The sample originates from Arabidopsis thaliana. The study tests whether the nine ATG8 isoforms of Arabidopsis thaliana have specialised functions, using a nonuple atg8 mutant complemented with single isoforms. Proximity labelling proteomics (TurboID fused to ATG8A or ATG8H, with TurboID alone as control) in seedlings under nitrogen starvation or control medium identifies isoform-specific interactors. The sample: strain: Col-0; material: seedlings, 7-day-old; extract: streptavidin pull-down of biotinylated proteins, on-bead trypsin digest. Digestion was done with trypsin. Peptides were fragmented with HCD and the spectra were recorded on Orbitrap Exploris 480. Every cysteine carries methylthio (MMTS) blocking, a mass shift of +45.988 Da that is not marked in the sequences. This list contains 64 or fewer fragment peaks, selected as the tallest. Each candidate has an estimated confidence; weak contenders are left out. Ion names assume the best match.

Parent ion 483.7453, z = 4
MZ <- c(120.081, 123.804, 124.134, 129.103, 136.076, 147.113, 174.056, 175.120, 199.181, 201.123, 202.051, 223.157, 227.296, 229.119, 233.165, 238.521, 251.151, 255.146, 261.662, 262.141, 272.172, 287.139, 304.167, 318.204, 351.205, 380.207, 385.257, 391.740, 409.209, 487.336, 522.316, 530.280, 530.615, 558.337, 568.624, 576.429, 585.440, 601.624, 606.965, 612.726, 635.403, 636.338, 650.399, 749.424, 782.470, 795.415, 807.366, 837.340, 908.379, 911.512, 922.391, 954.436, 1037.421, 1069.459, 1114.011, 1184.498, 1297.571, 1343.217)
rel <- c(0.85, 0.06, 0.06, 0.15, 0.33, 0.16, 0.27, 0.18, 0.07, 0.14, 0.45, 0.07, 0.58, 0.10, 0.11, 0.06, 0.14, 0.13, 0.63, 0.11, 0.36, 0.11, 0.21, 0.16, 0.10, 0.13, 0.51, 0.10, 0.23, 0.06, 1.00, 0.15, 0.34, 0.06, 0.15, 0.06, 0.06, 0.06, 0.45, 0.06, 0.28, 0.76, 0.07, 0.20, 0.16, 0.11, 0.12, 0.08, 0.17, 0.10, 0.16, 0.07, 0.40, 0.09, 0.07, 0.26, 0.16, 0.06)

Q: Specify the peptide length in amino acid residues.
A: It has 16 residues.

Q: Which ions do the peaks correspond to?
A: Imm-F 120.081, Imm-Y 136.076, y1+ 175.120, a2+ 201.123, internal LH-CO 223.157, b2+ 229.119, internal LH 251.151, y2-NH3+ 255.146, y4++ 261.662, y2+ 272.172, y5++ 318.204, y3+ 385.257, y6++ 391.740, y4+ 522.316, y13+++ 530.280, y14+++ 568.624, y15+++ 606.965, y5+ 635.403, y6+ 782.470, y7+ 911.512, b11+ 1297.571

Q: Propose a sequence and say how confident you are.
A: IDDGTREYAEFLHLPR (99%)

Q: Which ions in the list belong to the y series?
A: y1, y2, y3, y4, y5, y6, y7, y13, y14 and y15.

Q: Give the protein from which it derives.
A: Phragmoplastin DRP1A (DRP1A, P42697), residues 79 to 94; it is shared, with other genes numbering 1.